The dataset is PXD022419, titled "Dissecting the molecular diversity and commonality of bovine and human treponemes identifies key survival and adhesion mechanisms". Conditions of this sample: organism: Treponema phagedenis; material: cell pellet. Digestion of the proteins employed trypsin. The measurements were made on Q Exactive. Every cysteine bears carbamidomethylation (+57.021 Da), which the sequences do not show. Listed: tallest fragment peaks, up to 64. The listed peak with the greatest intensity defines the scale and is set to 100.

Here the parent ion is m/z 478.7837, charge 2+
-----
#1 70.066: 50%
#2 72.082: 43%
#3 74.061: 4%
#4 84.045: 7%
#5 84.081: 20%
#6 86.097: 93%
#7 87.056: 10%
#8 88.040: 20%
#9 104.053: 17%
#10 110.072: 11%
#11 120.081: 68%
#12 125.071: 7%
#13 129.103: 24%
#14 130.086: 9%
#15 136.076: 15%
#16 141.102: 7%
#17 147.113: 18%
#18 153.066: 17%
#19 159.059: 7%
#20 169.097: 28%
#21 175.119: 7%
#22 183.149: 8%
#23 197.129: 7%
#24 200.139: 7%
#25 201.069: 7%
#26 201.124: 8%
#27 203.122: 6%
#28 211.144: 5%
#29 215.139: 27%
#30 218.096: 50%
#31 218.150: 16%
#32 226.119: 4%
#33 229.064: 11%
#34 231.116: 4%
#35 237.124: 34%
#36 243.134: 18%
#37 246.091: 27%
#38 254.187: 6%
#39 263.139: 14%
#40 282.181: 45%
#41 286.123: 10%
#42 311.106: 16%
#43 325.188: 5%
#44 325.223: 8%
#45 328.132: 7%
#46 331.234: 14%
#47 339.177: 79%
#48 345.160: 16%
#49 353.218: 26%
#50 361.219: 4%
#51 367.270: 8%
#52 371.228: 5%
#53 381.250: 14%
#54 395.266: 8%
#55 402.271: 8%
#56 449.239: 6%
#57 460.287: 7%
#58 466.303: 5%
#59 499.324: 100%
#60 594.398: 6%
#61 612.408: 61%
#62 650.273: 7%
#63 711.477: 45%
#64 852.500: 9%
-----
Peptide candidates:
  NMVLPAIAK | very high
PTMs: none | Formula: C43H77N11O11S | Calculated monoisotopic mass: 955.5525 Da | Share of listed intensity explained: 64% | Bonds covered: 7 of 8 | Precursor neutral mass: 955.553 Da
Peaks accounted for: 70.066 -> immonium P, 72.082 -> immonium V, 84.081 -> immonium K-17, 86.097 -> immonium L/I, 87.056 -> a1, 104.053 -> immonium M, 129.103 -> y1-18, 130.086 -> y1-17, 141.102 -> internal PA-28, 147.113 -> y1, 169.097 -> internal PA, 183.149 -> internal LP-28, 200.139 -> y2-18, 201.124 -> y2-17, 203.122 -> internal MV-28, 211.144 -> internal LP, 218.096 -> a2, 218.150 -> y2, 229.064 -> b2-17, 231.116 -> internal MV, 246.091 -> b2, 282.181 -> internal LPA, 328.132 -> b3-17, 331.234 -> y3, 345.160 -> b3, 353.218 -> internal PAIA, 381.250 -> internal VLPA, 395.266 -> internal LPAI, 402.271 -> y4, 499.324 -> y5, 612.408 -> y6, 711.477 -> y7